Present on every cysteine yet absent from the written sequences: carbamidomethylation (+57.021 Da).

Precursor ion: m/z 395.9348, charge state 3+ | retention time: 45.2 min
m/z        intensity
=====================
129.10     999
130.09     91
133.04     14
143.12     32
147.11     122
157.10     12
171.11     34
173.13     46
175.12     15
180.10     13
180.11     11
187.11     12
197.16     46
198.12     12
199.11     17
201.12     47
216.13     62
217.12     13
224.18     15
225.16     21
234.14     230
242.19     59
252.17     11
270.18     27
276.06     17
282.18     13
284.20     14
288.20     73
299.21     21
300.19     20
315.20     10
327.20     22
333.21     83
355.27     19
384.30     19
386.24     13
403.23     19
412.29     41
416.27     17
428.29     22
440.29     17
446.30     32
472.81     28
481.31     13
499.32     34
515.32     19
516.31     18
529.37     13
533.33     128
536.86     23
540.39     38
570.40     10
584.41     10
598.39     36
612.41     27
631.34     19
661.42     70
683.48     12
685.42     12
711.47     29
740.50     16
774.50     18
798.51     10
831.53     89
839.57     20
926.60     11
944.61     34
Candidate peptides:
- IKLGLKSLVSK (more likely than not)
- IKLGIKSLVSK (less likely)
These differ only by I and L, which have the same mass.
Neutral mass: 1184.783 Da
Peaks accounted for (first sequence): 129.10 is y_1-18, 130.09 is y_1-17, 143.12 is int LG-28, 147.11 is y_1, 171.11 is int LG, 173.13 is int SL-28, 187.11 is int VS, 201.12 is int SL, 216.13 is y_2-18, 217.12 is y_2-17, 224.18 is b_2-18, 225.16 is b_2-17, 234.14 is y_2, 242.19 is b_2, 282.18 is int SLV-18, 284.20 is int LGL, 299.21 is int KLG, 300.19 is int SLV, 315.20 is y_3-18, 333.21 is y_3, 355.27 is b_3, 384.30 is a_4, 386.24 is int GLKS, 412.29 is b_4, 416.27 is y_8^2, 428.29 is y_4-18, 446.30 is y_4, 472.81 is y_9^2, 515.32 is y_5-18, 533.33 is y_5, 536.86 is y_10^2, 661.42 is y_6, 740.50 is b_7, 774.50 is y_7, 831.53 is y_8, 926.60 is y_9-18, 944.61 is y_9

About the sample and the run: The sample comes from Homo sapiens. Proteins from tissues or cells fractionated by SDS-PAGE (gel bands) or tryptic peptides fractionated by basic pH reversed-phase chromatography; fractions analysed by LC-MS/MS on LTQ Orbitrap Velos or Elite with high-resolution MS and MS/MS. The peptides result from digestion with trypsin. The fragments were produced by HCD.